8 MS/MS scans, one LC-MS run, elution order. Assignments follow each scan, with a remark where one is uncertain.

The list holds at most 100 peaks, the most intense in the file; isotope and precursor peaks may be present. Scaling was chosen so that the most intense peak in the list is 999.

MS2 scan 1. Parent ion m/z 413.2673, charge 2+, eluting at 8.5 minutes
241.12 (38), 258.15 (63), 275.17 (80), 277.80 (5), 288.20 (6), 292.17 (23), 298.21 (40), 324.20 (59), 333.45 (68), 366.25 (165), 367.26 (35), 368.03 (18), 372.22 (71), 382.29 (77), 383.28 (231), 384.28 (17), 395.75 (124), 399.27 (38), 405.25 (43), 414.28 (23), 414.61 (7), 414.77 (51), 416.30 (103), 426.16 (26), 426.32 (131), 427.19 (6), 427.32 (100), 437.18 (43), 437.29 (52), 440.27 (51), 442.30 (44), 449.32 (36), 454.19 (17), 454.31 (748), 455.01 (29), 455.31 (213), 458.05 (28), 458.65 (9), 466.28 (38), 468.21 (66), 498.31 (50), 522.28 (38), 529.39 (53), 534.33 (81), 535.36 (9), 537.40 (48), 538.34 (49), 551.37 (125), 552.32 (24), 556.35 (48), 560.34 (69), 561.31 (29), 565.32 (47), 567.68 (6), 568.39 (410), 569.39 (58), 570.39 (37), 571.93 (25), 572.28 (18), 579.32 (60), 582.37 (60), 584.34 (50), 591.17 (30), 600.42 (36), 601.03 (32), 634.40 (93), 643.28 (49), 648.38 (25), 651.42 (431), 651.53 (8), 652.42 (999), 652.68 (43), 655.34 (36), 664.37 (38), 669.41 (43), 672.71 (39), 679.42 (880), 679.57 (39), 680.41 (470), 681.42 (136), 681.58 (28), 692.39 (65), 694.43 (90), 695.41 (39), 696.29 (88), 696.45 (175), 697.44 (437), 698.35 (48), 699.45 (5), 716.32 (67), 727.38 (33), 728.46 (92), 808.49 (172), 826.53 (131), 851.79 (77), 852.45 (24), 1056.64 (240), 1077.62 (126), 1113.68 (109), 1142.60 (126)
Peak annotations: 275.17 y2 +QK, 372.22 y3 +P, 556.35 y5 +LA, 383.28 b3 +IRL, 454.31 b4 +A, 551.37 b5 +P, 679.42 b6 +Q, 258.15 y2-NH3, 695.41 y6-NH3, 366.25 b3-NH3, 437.29 b4-NH3, 534.33 b5-NH3, 367.26 b3-NH3+i, 384.28 b3+i, 455.31 b4+i
First choice: IRLAPQK (40%)

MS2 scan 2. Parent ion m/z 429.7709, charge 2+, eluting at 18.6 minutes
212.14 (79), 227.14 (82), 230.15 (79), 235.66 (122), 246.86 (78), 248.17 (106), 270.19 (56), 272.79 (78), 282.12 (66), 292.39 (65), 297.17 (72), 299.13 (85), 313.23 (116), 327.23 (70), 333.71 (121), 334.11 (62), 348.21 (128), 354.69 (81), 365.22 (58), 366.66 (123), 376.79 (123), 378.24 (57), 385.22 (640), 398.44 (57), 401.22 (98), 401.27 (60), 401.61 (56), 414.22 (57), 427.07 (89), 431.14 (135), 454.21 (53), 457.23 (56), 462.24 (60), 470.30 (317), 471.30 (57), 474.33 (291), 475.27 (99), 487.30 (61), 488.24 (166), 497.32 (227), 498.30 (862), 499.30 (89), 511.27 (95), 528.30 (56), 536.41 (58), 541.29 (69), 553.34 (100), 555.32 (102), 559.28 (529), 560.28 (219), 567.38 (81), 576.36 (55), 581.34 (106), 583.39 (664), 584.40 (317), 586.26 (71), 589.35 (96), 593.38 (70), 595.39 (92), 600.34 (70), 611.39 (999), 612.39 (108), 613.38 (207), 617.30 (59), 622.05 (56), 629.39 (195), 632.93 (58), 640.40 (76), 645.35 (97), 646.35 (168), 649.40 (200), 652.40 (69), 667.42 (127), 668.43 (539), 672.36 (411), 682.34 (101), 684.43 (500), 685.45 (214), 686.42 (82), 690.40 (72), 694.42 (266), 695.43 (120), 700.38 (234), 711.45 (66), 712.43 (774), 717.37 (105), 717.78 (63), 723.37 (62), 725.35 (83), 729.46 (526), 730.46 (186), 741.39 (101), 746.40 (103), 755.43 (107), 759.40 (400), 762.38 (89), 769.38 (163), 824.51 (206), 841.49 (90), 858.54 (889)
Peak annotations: 474.33 y4, 589.35 y5 +D, 270.19 b2 +LR, 385.22 b3 +D, 498.30 b4 +L, 611.39 b5 +L, 712.43 b6 +T, 230.15 y2-H2O, 593.38 b5-H2O, 694.42 b6-H2O, 348.21 b6-NH3(2+), 470.30 a4, 583.39 a5, 858.54 precursor, 584.40 a5+i, 612.39 b5+i, 695.43 b6-H2O+i
First choice: LRDLLTK (45%)

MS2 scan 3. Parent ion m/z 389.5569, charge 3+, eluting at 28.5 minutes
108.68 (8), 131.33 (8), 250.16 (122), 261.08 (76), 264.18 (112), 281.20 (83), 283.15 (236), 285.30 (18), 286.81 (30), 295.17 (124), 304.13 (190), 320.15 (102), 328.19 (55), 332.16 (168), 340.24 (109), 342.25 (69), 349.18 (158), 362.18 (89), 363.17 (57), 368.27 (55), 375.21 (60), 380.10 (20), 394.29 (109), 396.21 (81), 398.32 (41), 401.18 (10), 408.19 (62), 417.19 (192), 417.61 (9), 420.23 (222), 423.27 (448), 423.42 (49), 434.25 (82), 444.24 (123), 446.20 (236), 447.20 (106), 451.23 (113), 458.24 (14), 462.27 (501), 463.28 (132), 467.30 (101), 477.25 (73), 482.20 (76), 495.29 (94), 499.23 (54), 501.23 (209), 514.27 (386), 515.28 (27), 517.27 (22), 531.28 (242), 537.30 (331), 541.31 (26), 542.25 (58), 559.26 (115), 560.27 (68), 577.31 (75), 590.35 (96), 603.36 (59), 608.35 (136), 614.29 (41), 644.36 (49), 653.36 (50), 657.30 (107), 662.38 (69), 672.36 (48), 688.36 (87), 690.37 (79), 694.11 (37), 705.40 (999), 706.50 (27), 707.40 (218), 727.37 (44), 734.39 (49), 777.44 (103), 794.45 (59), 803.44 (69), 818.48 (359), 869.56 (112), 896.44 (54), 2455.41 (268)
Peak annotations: none made
First choice: unidentified

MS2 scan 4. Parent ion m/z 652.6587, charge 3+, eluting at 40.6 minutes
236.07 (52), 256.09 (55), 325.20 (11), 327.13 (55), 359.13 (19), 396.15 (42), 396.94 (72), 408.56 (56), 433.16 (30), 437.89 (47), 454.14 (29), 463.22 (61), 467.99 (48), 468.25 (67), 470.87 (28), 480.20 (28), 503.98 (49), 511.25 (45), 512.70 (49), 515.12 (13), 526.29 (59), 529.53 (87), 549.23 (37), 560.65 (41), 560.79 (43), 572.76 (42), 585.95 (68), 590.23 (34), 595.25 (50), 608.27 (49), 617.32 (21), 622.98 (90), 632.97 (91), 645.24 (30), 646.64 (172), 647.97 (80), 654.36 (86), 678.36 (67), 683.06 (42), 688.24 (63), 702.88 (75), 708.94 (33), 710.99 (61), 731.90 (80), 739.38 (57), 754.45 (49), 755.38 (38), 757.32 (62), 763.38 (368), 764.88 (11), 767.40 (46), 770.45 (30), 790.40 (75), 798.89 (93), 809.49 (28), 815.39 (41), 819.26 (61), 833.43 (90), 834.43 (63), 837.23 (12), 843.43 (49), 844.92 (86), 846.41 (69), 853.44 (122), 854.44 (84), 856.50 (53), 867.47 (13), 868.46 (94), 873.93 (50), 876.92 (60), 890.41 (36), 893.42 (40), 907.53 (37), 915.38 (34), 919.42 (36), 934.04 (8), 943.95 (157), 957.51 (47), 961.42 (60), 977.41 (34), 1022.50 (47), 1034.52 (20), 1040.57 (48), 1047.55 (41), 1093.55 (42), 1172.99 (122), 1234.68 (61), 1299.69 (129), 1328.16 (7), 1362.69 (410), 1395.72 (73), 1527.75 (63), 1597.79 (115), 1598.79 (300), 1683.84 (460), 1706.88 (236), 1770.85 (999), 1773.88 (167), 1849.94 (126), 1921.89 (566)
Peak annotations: none made
First choice: no peptide assigned

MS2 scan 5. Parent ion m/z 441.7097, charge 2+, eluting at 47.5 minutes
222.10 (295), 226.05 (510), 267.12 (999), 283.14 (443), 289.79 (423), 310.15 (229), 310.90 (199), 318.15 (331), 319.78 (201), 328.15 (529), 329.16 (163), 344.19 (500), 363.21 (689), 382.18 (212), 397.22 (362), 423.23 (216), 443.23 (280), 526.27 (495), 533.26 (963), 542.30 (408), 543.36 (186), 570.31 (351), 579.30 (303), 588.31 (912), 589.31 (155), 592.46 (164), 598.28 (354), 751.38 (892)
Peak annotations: none made
First choice: no confident match

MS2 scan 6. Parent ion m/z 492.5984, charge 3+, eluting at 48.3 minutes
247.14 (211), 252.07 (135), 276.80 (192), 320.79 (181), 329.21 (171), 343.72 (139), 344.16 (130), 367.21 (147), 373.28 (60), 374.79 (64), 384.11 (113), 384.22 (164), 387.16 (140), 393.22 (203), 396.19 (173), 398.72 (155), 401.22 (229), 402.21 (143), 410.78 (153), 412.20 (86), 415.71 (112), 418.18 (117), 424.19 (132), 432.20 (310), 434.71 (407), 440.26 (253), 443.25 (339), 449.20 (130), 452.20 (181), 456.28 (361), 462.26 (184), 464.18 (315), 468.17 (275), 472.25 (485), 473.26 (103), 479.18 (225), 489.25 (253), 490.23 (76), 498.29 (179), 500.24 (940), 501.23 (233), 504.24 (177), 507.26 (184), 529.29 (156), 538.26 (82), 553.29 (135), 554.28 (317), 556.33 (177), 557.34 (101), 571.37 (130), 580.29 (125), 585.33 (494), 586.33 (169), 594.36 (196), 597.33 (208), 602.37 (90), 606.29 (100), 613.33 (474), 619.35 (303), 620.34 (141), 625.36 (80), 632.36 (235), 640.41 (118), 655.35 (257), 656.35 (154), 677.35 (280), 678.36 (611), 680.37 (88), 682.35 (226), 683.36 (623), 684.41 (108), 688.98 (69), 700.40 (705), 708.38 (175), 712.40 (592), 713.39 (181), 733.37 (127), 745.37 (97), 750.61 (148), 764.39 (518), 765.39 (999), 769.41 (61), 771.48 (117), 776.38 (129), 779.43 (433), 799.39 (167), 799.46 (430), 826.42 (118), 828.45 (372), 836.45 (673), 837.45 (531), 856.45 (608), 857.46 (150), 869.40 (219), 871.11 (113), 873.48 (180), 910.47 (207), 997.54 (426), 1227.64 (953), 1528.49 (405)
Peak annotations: 393.22 y3 +M[Oxidation]VK, 507.26 y4 +N, 620.34 y5 +I, 764.39 y7 +SG, 387.16 b3 +DDR, 500.24 b4 +L, 613.33 b5 +I, 712.40 b6 +V, 856.45 b8 +SG, 489.25 y4-H2O, 490.23 y4-NH3, 700.40 y7-CH4SO, 799.46 y8-CH4SO, 472.25 a4, 828.45 a8, 713.39 b6+i, 857.46 b8+i
First choice: DDRLIVSGINM[Oxidation]VK (95%)

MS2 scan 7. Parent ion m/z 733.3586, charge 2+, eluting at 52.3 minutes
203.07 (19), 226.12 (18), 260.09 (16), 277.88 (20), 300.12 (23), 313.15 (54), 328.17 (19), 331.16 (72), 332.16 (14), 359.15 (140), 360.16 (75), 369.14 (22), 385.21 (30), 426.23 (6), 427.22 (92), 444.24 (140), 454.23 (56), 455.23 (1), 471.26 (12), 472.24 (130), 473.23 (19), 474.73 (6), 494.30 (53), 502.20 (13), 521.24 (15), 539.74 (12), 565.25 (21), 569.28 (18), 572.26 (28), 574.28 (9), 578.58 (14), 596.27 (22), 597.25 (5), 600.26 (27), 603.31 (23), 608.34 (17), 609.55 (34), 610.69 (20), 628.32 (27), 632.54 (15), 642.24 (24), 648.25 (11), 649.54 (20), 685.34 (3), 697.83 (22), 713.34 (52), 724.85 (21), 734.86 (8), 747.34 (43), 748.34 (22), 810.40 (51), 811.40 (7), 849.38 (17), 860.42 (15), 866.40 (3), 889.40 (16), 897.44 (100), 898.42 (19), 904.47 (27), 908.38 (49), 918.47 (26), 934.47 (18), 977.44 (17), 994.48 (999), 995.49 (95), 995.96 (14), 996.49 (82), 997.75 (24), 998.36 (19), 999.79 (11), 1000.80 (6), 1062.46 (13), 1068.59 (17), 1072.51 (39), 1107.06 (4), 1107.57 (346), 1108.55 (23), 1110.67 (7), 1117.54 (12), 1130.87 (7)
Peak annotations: none made
First choice: none found

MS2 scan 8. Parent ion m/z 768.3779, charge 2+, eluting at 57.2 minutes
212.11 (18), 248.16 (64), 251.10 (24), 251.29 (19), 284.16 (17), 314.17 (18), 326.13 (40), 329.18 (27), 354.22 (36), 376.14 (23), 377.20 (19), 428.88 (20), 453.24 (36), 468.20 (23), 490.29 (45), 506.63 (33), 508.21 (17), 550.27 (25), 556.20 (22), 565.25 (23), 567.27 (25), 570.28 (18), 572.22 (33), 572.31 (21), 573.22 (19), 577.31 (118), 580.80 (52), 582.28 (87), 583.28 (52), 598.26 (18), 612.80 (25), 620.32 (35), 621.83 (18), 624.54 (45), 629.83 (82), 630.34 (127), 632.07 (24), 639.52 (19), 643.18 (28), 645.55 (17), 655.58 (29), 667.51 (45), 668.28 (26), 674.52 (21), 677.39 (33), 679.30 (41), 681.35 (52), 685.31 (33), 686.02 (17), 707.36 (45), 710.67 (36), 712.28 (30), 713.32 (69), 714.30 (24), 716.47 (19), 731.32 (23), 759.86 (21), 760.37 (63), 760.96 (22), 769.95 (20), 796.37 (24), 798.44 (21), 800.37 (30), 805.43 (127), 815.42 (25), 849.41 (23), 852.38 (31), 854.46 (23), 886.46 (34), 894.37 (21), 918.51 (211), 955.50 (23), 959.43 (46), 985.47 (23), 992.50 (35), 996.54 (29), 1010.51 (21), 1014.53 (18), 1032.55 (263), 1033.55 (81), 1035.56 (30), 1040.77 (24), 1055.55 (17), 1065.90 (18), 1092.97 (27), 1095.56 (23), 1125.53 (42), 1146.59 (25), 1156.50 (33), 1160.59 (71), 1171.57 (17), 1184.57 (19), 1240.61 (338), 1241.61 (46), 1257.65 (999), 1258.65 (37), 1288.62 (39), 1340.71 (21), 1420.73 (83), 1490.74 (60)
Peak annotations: none made
First choice: unknown

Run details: enzyme=trypsin. Recorded on timsTOF Pro.